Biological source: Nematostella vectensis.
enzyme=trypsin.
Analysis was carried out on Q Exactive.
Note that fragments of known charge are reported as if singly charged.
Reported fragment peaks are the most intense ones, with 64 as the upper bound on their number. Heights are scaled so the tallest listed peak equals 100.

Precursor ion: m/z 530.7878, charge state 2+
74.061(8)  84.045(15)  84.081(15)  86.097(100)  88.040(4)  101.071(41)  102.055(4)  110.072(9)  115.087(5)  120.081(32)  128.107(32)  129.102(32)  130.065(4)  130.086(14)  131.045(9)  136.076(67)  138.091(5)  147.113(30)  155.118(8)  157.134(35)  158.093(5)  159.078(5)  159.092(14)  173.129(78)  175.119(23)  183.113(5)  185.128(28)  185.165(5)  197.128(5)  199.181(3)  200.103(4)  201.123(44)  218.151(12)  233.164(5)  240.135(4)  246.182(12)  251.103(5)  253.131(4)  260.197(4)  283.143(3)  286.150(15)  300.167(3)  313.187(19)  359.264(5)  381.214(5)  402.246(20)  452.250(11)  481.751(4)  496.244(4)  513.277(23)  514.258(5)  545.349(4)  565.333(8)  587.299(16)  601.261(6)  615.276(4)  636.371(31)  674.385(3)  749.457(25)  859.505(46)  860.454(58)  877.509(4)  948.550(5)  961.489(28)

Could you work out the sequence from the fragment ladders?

The precursor has m/z 530.7878 and charge 2+, which gives a neutral mass of 1059.561 Da.

We read the y series from the C-terminus, starting from water plus a proton (19.018):
y1 147.113: +128.095 = K
y2 246.182: +99.069 = V
y3 359.264: +113.082 = L/I
y4 545.349: +186.085 = W
y5 674.385: +129.036 = E
y(n) 860.454: +186.069 = tentatively W, or A + D, or E + G, order unknown
y(n) 961.489: +101.035 = T
What is left from the last y ion to MH+: 99.08 = V

Together the steps give VT[186.069]EWLVK, with each open stretch written as its mass. Leu and Ile weigh the same, so both are written L.

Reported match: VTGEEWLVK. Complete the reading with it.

186.069: GE, 186.064 by calculation
Calculated mass 1059.560 Da; observed 1059.561 Da.

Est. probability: 0.99
Peak assignments:
* 74.061 = Imm-T
* 84.045 = Imm-E-H2O
* 84.081 = Imm-K-NH3
* 86.097 = Imm-L/I
* 102.055 = Imm-E
* 129.102 = y1-H2O
* 130.086 = y1-NH3
* 147.113 = y1
* 159.092 = Imm-W
* 173.129 = a2
* 183.113 = b2-H2O
* 201.123 = b2
* 240.135 = b3-H2O
* 246.182 = y2
* 359.264 = y3
* 545.349 = y4
* 674.385 = y5
* 860.454 = y7
* 961.489 = y8